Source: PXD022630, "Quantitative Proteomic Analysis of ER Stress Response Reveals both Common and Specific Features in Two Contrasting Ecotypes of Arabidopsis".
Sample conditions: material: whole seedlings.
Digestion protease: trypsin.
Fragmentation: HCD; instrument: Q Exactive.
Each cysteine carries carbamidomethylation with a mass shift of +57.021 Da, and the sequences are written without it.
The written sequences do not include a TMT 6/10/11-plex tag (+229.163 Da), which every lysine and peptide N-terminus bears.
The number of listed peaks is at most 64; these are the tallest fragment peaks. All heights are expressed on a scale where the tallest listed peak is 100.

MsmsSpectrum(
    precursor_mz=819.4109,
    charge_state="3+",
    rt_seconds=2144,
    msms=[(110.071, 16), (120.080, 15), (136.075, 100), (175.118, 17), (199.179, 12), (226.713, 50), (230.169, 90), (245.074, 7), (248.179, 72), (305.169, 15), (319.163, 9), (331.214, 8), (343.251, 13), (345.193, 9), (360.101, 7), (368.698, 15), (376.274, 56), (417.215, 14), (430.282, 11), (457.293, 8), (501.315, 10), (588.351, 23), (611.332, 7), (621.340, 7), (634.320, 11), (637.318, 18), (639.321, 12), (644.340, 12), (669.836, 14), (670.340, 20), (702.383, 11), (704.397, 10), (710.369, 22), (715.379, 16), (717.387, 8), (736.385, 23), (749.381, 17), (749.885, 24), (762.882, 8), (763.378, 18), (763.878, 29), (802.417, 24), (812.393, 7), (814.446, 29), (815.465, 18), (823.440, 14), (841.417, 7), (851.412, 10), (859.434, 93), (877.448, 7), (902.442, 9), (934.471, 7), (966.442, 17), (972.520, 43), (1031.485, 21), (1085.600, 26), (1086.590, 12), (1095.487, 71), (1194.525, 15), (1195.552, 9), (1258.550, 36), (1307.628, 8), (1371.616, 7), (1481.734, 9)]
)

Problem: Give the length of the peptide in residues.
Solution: 19 residues.

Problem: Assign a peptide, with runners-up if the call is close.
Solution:
#1 M(+15.99)M(+15.99)IVDDEYIIIGSANINQR, very strong

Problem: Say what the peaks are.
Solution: 136.08: immonium Y, 175.12: y1, 230.17: intact tag, 245.07: int. DE, 360.10: int. DDE, 417.22: y3, 637.32: b3, 644.34: y5, 715.38: y6, 736.39: b4, 802.42: y7, 841.42: y8-H2O, 851.41: b5, 859.43: y8, 902.44: b6-CH4SO, 966.44: b6, 972.52: y9, 1031.49: b7-CH4SO, 1085.60: y10, 1086.59: y10 M+1, 1095.49: b7, 1258.55: b8, 1307.63: b9-CH4SO, 1371.62: b9
Another precursor seems to contribute: DFFALPPEDK [z=2] - 376.27: y1, 639.32: b3, 710.37: b4, 717.39: y4, 814.45: y5, 823.44: b5